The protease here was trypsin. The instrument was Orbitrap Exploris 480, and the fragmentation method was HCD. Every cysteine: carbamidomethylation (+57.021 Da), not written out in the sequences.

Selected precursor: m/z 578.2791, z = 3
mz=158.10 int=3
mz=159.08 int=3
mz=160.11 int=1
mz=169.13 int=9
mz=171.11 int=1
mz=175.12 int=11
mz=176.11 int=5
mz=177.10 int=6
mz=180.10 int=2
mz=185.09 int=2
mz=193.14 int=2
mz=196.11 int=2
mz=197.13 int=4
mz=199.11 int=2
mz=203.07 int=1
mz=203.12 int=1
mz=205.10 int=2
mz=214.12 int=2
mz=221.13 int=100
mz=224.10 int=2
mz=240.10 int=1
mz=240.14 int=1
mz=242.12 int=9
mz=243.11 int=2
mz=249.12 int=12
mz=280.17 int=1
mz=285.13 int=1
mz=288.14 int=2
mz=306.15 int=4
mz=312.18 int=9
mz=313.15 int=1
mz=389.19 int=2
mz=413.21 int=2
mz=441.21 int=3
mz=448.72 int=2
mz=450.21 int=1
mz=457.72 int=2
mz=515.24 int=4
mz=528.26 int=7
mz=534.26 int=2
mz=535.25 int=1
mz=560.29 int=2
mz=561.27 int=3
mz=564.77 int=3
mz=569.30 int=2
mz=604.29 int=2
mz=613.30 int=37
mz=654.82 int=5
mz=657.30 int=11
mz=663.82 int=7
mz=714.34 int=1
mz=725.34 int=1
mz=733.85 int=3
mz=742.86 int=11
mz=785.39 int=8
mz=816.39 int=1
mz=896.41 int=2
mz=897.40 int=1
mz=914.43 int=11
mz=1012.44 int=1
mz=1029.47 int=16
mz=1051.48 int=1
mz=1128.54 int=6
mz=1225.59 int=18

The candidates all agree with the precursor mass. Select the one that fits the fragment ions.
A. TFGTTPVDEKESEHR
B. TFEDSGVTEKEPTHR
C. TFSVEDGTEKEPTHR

A.

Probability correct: 99%
Peak labels: y1 at 175.12, y2 at 312.18, y4 at 528.26, y5 at 657.30, y6 at 785.39, y7 at 914.43, y7²⁺ at 457.72, y8 at 1029.47, y8²⁺ at 515.24, y9 at 1128.54, y9²⁺ at 564.77, y10 at 1225.59, y10²⁺ at 613.30, y11²⁺ at 663.82, y12²⁺ at 714.34, y13²⁺ at 742.86, y14²⁺ at 816.39, b2 at 249.12, b3 at 306.15, y7-NH3 at 897.40, y7-H2O²⁺ at 448.72, y8-NH3 at 1012.44, y10-H2O²⁺ at 604.29, y11-H2O²⁺ at 654.82, y13-H2O²⁺ at 733.85, b3-H2O at 288.14, b4-H2O at 389.19, a2 at 221.13, internal GT at 159.08, internal PV-CO at 169.13, internal TP-CO at 171.11, internal FG-CO at 177.10, internal PV at 197.13, internal TP at 199.11, internal FG at 205.10, internal TPVD at 413.21, internal PVDEK at 569.30